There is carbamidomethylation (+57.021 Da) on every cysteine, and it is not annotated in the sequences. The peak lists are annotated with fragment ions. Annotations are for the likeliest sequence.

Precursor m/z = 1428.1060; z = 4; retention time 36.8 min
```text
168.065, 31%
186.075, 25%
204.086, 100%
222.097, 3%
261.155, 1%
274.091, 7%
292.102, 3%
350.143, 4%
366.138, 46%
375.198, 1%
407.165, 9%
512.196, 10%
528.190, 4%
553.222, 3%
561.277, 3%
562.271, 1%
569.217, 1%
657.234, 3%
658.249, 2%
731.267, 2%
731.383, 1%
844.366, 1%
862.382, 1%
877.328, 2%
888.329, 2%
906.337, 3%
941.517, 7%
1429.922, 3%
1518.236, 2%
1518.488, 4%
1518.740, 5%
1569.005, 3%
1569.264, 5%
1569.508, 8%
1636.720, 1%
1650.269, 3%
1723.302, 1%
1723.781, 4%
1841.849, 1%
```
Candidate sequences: not identified
Precursor neutral mass: 5708.395 Da

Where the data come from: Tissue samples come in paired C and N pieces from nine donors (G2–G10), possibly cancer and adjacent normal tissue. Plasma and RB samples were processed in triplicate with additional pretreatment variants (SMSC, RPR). Proteins were digested with trypsin. How were the ions fragmented? By HCD.